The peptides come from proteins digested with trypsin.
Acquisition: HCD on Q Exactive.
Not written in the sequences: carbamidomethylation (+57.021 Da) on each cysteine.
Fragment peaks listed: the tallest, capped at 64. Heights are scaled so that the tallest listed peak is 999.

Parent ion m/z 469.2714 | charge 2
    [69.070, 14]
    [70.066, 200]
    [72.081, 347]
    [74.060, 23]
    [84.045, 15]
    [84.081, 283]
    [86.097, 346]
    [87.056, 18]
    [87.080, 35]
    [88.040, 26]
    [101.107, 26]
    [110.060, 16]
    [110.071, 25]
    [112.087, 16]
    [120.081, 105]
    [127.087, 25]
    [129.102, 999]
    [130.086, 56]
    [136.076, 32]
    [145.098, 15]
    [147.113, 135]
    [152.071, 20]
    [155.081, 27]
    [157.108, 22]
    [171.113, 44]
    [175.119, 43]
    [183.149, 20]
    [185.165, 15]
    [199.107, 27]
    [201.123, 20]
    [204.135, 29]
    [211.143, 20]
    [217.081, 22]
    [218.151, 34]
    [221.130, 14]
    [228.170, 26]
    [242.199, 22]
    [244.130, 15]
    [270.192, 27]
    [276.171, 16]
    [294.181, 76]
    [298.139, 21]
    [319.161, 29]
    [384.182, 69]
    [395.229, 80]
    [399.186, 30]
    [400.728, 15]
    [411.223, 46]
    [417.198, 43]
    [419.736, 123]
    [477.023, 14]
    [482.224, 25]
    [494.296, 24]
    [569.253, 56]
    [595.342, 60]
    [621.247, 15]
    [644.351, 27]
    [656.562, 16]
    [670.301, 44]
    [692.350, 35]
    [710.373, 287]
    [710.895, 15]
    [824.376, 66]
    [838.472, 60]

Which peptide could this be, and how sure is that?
{"VKDTVTFK": 0.99}

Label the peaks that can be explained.
V immonium = 72.081; T immonium = 74.060; K-NH3 immonium = 84.081; D immonium = 88.040; K immonium = 101.107; F immonium = 120.081; y1-H2O = 129.102; y1-NH3 = 130.086; y1 = 147.113; b2-NH3 = 211.143; b2 = 228.170; y2-H2O = 276.171; y2 = 294.181; y3 = 395.229; y7-NH3²⁺ = 411.223; DTVT internal = 417.198; y7²⁺ = 419.736; y4 = 494.296; y5 = 595.342; b6 = 644.351; y6-H2O = 692.350; y6 = 710.373; y7 = 838.472

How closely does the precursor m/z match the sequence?
The error is +0.2 ppm relative to the theoretical m/z of 469.2713.